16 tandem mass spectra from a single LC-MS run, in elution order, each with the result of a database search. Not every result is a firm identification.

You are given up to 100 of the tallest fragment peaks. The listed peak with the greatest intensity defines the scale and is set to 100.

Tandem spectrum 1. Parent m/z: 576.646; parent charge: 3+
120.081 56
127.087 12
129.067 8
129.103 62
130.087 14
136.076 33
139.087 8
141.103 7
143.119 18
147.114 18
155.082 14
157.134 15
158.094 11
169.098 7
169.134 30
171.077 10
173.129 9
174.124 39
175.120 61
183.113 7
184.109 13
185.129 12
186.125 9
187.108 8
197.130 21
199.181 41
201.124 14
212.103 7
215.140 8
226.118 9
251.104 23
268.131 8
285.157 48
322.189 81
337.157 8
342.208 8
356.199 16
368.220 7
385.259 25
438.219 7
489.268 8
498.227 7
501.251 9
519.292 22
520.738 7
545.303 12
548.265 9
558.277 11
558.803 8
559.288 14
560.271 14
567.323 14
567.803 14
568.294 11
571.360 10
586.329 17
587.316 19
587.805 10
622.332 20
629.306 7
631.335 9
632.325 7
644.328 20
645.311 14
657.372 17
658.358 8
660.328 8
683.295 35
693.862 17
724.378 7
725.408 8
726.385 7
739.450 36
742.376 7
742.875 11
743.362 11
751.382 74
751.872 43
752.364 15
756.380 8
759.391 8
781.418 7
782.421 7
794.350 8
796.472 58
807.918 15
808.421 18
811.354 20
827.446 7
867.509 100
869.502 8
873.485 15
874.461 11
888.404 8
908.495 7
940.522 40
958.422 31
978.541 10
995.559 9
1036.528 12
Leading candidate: LIDVNHYAK[Methyl]DEVAAR
Probability correct: 85%
Peak annotations:
ion	m/z
y1	175.120
y5	545.303
y6	660.328
y8	873.485
y9	1036.528
y11 2+	644.328
y12 2+	693.862
y13 2+	751.382
y13 3+	501.251
y14 2+	807.918
b3	342.208
y1-NH3	158.094
y13-H2O 2+	742.376
y13-NH3 2+	742.875
a2	199.181
imm(Y)	136.076
y14 2+ iso1	808.421

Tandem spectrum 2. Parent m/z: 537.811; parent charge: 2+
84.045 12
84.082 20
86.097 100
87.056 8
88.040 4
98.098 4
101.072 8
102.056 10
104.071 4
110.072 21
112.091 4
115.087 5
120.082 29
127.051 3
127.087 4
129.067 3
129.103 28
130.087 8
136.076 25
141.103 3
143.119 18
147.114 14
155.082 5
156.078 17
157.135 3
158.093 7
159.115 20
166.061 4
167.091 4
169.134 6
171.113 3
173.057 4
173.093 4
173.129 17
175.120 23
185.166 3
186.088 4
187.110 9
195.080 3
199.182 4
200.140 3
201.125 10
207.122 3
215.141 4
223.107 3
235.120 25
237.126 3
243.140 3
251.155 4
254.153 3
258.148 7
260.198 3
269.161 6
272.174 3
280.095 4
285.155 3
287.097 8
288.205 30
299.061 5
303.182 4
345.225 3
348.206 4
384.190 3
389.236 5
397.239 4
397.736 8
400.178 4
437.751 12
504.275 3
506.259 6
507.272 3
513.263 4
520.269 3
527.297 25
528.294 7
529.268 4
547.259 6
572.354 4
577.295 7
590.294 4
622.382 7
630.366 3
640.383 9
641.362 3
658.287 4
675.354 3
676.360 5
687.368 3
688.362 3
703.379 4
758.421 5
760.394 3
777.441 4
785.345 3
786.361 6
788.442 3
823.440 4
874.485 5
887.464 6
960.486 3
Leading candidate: SLPHLPGTPR
Probability correct: 80%
Peak annotations:
ion	m/z
y1	175.120
y2	272.174
y5	527.297
y6	640.383
y7	777.441
y8 2+	437.751
b2	201.125
y1-NH3	158.093
a2	173.129
int. LPH	348.206
imm(L/I)	86.097
imm(H)	110.072

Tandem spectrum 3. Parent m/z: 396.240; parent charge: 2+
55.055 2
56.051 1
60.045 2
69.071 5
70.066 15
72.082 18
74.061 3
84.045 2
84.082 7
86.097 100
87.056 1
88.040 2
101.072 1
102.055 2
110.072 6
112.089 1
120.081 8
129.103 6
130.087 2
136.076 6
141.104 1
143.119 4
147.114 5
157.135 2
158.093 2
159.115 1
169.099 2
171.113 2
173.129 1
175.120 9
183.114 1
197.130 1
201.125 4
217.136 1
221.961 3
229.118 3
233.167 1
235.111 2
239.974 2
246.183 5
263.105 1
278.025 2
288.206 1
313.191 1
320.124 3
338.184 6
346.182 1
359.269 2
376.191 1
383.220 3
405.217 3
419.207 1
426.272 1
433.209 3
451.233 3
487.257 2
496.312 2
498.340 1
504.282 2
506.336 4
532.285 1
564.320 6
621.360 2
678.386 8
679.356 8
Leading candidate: IGDFLVK
Probability correct: 95%
Peak annotations:
ion	m/z
y1	147.114
y2	246.183
y3	359.269
y4	506.336
y5	621.360
y6	678.386
b2	171.113
b4	433.209
y1-H2O	129.103
y1-NH3	130.087
a2	143.119
a4	405.217
int. DF-CO	235.111
int. DF	263.105
int. GDF	320.124
int. DFL	376.191
imm(V)	72.082
imm(K-NH3)	84.082
imm(L/I)	86.097
imm(D)	88.040
imm(F)	120.081

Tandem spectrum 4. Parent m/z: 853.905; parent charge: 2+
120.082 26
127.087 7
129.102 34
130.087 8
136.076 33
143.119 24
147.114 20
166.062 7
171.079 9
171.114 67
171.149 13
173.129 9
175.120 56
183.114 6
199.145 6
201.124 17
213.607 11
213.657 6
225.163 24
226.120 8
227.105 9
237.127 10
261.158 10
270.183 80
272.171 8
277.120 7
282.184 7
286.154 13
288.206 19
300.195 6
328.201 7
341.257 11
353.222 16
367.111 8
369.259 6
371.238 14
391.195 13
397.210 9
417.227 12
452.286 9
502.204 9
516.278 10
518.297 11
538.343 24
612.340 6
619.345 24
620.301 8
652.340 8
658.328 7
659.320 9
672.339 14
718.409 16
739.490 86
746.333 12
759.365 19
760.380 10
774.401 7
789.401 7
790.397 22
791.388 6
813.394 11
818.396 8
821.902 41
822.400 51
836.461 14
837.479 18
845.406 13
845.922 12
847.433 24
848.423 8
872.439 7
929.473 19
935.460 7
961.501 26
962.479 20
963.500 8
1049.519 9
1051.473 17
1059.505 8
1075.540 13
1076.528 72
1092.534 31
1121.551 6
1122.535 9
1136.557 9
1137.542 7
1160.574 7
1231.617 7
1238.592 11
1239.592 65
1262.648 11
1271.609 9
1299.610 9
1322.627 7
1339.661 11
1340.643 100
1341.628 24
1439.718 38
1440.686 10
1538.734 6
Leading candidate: [Formyl]-TRPEFYLNSYM[Oxidation]NK
Probability correct: 20%
Other candidates: T[Formyl]RPEFYLNSYM[Oxidation]NK - 10%
Peak annotations (top candidate):
ion	m/z
y1	147.114
y2	261.158
b2	286.154
b5	659.320
b8	1049.519
b9	1136.557
b10	1299.610
y1-H2O	129.102
y1-NH3	130.087
a10	1271.609
precursor-CH4SO 2+	821.902
imm(F)	120.082
imm(Y)	136.076
precursor-CH4SO 2+ iso1	822.400

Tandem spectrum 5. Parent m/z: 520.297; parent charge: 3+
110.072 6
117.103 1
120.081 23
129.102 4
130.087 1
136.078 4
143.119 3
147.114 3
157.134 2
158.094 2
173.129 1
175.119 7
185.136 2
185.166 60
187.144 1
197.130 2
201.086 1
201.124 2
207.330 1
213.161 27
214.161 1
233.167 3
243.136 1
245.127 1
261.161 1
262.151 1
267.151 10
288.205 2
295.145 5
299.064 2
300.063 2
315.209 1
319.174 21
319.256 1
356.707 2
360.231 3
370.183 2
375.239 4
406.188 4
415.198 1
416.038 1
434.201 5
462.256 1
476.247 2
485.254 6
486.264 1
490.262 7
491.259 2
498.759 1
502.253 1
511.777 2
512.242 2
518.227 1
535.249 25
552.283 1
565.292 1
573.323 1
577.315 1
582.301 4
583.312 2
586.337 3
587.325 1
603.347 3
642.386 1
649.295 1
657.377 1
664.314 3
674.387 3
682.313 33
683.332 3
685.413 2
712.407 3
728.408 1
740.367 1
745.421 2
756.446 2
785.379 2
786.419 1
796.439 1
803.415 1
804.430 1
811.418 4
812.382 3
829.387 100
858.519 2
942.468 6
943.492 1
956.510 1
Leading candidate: VNK[Methyl]VMVAEALDISR
Probability correct: 35%
Peak annotations:
ion	m/z
y1	175.119
y2	262.151
y3	375.239
y4	490.262
y5	603.347
y6	674.387
y7	803.415
b5	586.337
b6	685.413
b7	756.446
b9	956.510
y1-NH3	158.094
y2-NH3	245.127

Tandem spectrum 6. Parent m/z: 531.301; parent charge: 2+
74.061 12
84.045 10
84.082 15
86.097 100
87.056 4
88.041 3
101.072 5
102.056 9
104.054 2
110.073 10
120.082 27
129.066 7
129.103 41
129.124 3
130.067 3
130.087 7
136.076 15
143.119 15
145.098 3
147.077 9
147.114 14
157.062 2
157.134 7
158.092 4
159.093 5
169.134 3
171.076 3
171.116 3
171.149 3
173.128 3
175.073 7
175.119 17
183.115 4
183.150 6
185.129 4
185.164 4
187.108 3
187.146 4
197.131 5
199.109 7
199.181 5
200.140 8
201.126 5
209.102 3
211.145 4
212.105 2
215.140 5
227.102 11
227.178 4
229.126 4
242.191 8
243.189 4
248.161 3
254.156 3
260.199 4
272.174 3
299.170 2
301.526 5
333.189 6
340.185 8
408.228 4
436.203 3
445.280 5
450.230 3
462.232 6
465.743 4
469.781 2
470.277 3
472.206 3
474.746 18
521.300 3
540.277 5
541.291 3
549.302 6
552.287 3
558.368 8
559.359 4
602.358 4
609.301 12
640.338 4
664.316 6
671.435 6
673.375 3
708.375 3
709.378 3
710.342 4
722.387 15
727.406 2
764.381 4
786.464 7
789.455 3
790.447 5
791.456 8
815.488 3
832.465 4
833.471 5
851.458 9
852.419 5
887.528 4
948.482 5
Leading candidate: SSTDLLNALK
Probability correct: 90%
Peak annotations:
ion	m/z
y1	147.114
y2	260.199
y4	445.280
y5	558.368
y8	887.528
b2	175.073
y1-H2O	129.103
y1-NH3	130.087
b2-H2O	157.062
a2	147.077
imm(T)	74.061
imm(K-NH3)	84.082
imm(L/I)	86.097
imm(N)	87.056
imm(D)	88.041

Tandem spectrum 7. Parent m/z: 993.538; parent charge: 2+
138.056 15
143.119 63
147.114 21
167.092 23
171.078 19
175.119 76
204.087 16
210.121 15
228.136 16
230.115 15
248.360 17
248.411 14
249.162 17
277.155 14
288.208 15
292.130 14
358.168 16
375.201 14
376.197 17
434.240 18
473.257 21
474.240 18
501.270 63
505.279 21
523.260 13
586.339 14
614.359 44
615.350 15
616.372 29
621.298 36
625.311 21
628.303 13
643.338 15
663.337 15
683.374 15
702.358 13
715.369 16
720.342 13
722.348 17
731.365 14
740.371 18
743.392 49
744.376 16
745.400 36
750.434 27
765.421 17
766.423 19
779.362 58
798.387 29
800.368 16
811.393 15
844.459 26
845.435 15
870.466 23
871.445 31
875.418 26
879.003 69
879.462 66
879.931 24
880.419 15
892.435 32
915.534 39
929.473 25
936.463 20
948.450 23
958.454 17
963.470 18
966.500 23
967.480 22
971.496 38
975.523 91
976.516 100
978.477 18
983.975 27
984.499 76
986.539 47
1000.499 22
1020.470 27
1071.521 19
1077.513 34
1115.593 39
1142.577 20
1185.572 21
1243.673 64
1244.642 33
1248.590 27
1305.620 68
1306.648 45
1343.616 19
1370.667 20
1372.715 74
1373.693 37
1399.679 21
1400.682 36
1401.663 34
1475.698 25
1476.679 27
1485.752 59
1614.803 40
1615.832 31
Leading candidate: TQK[Methyl]EIEQEAAVELSQLR
Probability correct: 65%
Other candidates: TQKE[Methyl]IEQEAAVELSQLR - 25%
Peak annotations (top candidate):
ion	m/z
y1	175.119
y2	288.208
y5	616.372
y8	915.534
y10	1115.593
y11	1243.673
y12	1372.715
y14	1614.803
b2	230.115
b4	501.270
b5	614.359
b6	743.392
b7	871.445
b8	1000.499
b9	1071.521
b10	1142.577
b12	1370.667
y15-NH3 2+	870.466

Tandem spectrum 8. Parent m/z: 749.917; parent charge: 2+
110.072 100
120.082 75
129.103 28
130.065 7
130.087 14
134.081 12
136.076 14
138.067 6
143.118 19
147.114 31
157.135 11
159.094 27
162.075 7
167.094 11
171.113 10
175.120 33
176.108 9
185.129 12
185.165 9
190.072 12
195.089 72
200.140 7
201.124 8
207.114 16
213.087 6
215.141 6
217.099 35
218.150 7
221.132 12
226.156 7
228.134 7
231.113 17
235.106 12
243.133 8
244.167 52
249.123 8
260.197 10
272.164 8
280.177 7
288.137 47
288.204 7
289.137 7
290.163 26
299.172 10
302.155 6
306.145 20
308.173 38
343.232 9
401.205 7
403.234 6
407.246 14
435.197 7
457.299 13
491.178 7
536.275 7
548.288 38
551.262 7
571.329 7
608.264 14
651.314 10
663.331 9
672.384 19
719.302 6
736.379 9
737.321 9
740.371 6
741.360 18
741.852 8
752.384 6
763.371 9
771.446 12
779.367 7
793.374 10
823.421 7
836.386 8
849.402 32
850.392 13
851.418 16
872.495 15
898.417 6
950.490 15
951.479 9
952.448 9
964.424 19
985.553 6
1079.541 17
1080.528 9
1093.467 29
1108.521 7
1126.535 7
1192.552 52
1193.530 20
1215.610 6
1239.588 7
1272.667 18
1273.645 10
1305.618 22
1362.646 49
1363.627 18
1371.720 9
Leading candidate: none found

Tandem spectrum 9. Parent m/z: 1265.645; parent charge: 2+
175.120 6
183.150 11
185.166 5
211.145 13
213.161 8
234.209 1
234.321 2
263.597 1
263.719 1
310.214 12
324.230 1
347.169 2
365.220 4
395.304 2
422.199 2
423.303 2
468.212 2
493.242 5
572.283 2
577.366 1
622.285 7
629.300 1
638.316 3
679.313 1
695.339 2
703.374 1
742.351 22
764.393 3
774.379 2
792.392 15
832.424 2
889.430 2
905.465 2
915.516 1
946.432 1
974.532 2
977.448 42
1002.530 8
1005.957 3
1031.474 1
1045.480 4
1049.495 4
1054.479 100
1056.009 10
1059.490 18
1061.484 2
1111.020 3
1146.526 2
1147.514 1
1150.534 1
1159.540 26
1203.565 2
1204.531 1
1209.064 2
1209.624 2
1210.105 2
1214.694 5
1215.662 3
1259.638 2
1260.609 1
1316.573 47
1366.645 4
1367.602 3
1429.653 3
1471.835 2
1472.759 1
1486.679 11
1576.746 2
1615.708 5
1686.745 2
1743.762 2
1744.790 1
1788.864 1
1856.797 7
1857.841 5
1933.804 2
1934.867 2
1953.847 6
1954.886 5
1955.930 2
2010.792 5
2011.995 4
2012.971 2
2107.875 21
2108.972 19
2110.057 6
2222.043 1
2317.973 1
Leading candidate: IVPLPGPP[Oxidation]GAEGLP[Oxidation]GSP[Oxidation]GFP[Oxidation]GPQGDR
Probability correct: 70%
Peak annotations:
ion	m/z
y1	175.120
y3	347.169
y5	572.283
y6	629.300
y7	742.351
y8	889.430
y9	946.432
y10	1059.490
y11	1146.526
y13	1316.573
y14	1429.653
y15	1486.679
y16	1615.708
y17	1686.745
y18	1743.762
y20 2+	977.448
y21 2+	1005.957
y22 2+	1054.479
y23 2+	1111.020
y24 2+	1159.540
b2	213.161
b3	310.214
b4	423.303
b6	577.366
b10	915.516
b13	1214.694
y22-H2O 2+	1045.480
y24-H2O 2+	1150.534
a2	185.166
int. PL-CO	183.150
int. PL	211.145
int. PLPG	365.220
int. PGPP[Oxidation]G	422.199
int. PGPP[Oxidation]GA	493.242

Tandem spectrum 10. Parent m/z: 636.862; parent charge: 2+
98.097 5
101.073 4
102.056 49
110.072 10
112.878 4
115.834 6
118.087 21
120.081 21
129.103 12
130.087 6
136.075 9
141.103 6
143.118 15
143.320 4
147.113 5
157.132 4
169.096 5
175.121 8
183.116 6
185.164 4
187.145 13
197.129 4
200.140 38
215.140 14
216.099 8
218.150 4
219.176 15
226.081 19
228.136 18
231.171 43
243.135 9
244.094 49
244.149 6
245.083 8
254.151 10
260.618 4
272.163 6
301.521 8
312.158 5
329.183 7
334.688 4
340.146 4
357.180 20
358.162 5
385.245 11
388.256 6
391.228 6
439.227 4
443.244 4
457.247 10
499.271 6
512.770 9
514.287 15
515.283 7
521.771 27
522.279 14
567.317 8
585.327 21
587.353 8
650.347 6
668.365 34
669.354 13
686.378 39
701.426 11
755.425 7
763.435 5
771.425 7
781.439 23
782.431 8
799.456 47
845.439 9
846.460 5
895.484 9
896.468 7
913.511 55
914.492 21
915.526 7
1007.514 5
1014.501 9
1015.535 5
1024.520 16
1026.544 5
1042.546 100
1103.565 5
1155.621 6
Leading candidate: EK[Methyl]LEATINELV
Probability correct: 65%
Other candidates: E[Methyl]KLEATINELV - 25%
Peak annotations (top candidate):
ion	m/z
y1	118.087
y2	231.171
b2	272.163
b3	385.245
b4	514.287
b5	585.327
b6	686.378
b7	799.456
b8	913.511
b8 2+	457.247
b9	1042.546
b9 2+	521.771
b10	1155.621
b2-H2O	254.151
b5-H2O	567.317
b6-H2O	668.365
b6-NH3	669.354
b6-H2O 2+	334.688
b7-H2O	781.439
b7-NH3	782.431
b7-H2O 2+	391.228
b8-H2O	895.484
b8-NH3	896.468
b9-H2O	1024.520
b9-H2O 2+	512.770
a1	102.056
int. TI-CO	187.145
int. TI-H2O	197.129
int. IN-CO	200.140
int. TI	215.140
int. NE-CO	216.099
int. IN	228.136
int. LE	243.135
int. NE	244.094
int. TIN	329.183
int. INE	357.180

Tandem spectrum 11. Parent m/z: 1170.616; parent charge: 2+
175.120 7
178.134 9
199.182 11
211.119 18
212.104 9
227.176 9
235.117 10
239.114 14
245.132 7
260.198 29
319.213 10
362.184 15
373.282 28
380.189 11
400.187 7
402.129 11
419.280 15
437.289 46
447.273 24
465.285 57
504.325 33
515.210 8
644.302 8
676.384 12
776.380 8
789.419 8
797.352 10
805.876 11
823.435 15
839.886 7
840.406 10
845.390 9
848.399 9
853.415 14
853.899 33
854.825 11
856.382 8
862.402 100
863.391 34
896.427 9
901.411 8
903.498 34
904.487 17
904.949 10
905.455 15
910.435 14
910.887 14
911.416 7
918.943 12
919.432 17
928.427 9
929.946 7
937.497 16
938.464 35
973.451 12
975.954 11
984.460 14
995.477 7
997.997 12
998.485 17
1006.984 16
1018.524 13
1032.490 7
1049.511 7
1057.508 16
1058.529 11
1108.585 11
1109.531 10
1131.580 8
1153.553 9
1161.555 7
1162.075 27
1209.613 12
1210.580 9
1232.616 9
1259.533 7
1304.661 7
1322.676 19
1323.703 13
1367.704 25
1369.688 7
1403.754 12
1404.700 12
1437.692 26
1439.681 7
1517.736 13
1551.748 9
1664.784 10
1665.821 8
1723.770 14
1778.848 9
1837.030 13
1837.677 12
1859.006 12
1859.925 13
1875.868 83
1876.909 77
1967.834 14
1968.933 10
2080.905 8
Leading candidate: IITHPNFNGNTLDND[Carbamidomethyl]IMLIK
Probability correct: 90%
Peak annotations:
ion	m/z
y2	260.198
y3	373.282
y4	504.325
y7	903.498
y8	1018.524
y13	1517.736
y15	1778.848
y16 2+	938.464
y17 2+	1006.984
y18 2+	1057.508
b2	227.176
b4	465.285
b6	676.384
b7	823.435
b8	937.497
b11	1209.613
b12	1322.676
b13	1437.692
b14	1551.748
b14 2+	776.380
b15	1723.770
b15 2+	862.402
b16 2+	918.943
b17 2+	984.460
y16-NH3 2+	929.946
y17-H2O 2+	997.997
y17-NH3 2+	998.485
b4-H2O	447.273
b12-H2O	1304.661
b15-H2O 2+	853.415
b15-NH3 2+	853.899
b16-NH3 2+	910.435
b17-NH3 2+	975.954
b18-NH3 2+	1032.490
a2	199.182
precursor-NH3 2+	1162.075
int. TH-CO	211.119
int. HP	235.117
int. TH	239.114
int. IM	245.132
int. LDND[Carbamidomethyl]	515.210

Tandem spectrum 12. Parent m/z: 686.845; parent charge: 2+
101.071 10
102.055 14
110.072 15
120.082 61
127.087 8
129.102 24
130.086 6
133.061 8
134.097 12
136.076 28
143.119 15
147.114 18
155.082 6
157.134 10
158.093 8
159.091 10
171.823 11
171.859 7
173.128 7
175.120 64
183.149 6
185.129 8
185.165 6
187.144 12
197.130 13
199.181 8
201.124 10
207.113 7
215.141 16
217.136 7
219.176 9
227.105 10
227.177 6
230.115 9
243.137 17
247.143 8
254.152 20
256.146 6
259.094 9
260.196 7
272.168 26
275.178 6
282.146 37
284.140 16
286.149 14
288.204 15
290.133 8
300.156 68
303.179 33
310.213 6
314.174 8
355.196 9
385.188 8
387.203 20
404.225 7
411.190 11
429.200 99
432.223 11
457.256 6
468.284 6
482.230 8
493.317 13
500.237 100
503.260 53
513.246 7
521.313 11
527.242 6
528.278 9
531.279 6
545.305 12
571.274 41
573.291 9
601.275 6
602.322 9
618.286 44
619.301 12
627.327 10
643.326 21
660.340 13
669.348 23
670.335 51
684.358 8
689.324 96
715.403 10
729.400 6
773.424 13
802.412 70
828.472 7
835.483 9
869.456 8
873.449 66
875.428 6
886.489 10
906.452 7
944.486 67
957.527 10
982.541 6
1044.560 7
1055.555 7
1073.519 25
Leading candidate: [Formyl]-ASLEAAIADAEQR
Probability correct: 90%
Peak annotations:
ion	m/z
y1	175.120
y2	303.179
y3	432.223
y4	503.260
y5	618.286
y6	689.324
y7	802.412
y8	873.449
y9	944.486
y10	1073.519
b3	300.156
b4	429.200
b5	500.237
b6	571.274
b7	684.358
y1-NH3	158.093
y2-NH3	286.149
b3-H2O	282.146
b4-H2O	411.190
b5-H2O	482.230
int. AI-CO	157.134
int. SL-CO	173.128
int. AI	185.129
int. SL	201.124
int. LE-CO	215.141
int. LE	243.137
int. LEA	314.174
imm(Q)	101.071
imm(E)	102.055

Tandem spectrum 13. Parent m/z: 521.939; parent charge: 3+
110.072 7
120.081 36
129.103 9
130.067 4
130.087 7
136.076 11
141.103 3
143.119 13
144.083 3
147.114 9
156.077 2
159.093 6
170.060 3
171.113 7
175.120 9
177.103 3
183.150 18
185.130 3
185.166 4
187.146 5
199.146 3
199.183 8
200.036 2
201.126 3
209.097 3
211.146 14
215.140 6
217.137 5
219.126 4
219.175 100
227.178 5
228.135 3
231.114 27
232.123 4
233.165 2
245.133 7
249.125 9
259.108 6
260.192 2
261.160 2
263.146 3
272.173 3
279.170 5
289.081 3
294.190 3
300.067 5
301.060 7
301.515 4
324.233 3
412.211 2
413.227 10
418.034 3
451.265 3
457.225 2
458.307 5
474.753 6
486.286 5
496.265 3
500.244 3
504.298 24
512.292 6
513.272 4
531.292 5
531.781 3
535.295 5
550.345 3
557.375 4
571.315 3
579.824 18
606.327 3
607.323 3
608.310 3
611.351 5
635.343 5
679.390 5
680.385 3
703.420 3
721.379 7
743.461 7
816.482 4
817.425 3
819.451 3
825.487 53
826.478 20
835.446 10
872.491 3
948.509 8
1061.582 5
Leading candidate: EFEPLLNWMK[Methyl]DK
Probability correct: 65%
Other candidates: EFEPLLNWMKD[Methyl]K - 20%
Peak annotations (top candidate):
ion	m/z
y1	147.114
y4	535.295
y5	721.379
y7	948.509
y7 2+	474.753
y8	1061.582
y8 2+	531.292
y9 2+	579.824
y1-H2O	129.103
y1-NH3	130.087
y9-NH3 2+	571.315
y10-H2O 2+	635.343
b2-H2O	259.108
a2	249.125
imm(F)	120.081
imm(W)	159.093

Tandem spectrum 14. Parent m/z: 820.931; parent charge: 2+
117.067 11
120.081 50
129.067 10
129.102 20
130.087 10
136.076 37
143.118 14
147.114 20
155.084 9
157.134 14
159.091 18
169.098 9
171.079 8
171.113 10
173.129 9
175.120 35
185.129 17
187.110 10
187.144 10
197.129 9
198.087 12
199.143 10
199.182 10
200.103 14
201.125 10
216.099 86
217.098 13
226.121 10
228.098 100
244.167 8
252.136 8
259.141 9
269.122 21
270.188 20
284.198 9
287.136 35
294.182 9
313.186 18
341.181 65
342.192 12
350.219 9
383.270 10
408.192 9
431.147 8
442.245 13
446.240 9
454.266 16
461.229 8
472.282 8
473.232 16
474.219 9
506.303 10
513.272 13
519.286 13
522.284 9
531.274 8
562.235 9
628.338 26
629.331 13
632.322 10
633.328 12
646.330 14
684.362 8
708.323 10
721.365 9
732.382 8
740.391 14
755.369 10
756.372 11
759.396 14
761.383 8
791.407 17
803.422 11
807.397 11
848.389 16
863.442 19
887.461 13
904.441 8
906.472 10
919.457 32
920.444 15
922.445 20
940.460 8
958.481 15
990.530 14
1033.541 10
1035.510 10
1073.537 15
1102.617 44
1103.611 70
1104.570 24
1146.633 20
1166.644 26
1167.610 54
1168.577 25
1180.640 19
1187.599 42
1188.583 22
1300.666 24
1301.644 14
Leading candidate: [Formyl]-AQIINDAFNLASAHK
Probability correct: 90%
Peak annotations:
ion	m/z
y1	147.114
y4	442.245
y5	513.272
y7	740.391
y8	887.461
y10	1073.537
y11	1187.599
y12	1300.666
b2	228.098
b3	341.181
b4	454.266
y1-H2O	129.102
y1-NH3	130.087
a2	200.103
a3	313.186
int. AFNL	446.240
imm(F)	120.081

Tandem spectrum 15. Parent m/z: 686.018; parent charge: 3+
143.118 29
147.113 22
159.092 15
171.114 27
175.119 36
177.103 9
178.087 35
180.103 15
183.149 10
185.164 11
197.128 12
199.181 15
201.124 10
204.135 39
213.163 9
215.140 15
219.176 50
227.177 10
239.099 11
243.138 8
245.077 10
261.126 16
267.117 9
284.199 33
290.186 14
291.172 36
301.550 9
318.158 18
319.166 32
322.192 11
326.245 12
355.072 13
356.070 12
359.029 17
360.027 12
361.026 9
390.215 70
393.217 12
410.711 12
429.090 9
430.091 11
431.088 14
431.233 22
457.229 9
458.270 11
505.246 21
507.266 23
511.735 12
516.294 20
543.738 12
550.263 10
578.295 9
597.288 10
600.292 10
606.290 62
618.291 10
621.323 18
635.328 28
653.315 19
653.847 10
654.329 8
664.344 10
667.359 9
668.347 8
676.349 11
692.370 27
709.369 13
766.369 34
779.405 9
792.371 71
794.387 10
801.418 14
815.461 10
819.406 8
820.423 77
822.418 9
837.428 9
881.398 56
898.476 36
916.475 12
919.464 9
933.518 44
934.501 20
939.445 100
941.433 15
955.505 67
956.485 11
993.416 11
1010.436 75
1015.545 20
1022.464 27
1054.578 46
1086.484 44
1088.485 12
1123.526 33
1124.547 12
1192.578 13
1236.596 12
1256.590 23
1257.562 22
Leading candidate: IK[Methyl]SDYAQLLEDMQNAFR
Probability correct: 65%
Other candidates: IKSD[Methyl]YAQLLEDMQNAFR - 20%
Peak annotations (top candidate):
ion	m/z
y1	175.119
y2	322.192
y3	393.217
y4	507.266
y5	635.328
y6	766.369
y7	881.398
y8	1010.436
y9	1123.526
y10	1236.596
b4	458.270
b5	621.323
b6	692.370
b7	820.423
b7 2+	410.711
b8	933.518
y5-NH3	618.291
y8-NH3	993.416
b8-NH3	916.475

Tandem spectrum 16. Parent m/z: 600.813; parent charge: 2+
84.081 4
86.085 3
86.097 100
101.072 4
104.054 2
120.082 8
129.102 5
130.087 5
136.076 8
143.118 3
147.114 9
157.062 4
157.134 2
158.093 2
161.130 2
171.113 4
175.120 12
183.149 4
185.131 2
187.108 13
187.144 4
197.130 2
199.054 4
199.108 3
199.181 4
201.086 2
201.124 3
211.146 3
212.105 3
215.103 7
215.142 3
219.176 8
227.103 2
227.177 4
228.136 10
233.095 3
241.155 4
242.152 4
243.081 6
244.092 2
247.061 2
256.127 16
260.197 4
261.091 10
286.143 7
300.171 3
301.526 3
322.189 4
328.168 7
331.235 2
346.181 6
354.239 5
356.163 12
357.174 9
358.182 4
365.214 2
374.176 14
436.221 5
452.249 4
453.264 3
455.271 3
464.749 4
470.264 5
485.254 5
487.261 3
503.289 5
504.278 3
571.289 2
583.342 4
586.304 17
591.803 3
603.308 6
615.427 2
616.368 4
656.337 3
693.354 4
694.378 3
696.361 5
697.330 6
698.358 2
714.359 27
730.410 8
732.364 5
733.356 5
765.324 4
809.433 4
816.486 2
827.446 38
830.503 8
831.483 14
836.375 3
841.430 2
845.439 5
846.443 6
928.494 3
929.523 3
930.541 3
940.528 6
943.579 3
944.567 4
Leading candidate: [Formyl]-MTILQTYFR
Probability correct: 85%
Peak annotations:
ion	m/z
y1	175.120
y2	322.189
y3	485.254
y4	586.304
y5	714.359
y6	827.446
y7	940.528
b2	261.091
b3	374.176
b4	487.261
y1-NH3	158.093
y5-NH3	697.330
y6-H2O	809.433
b2-H2O	243.081
b3-H2O	356.163
b6-H2O	698.358
a2	233.095
a3	346.181
precursor-H2O 2+	591.803
int. TI-CO	187.144
int. TI-H2O	197.130
int. IL-CO	199.181
int. TI	215.142
int. IL	227.177
int. LQ	242.152
imm(L/I)	86.097
imm(Q)	101.072
imm(M)	104.054
imm(F)	120.082
imm(Y)	136.076

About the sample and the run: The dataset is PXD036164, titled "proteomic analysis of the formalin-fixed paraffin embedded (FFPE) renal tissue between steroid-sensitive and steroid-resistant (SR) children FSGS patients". Taxonomy: Homo sapiens. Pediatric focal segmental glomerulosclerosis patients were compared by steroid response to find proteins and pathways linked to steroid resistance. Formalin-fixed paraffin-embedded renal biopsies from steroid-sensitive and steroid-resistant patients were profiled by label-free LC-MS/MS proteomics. Experimental condition: material: kidney biopsy, formalin-fixed paraffin-embedded; clinical group: focal segmental glomerulosclerosis (children). The enzyme used for digestion was trypsin. Instrument used: Q Exactive HF. Fragmentation used: HCD.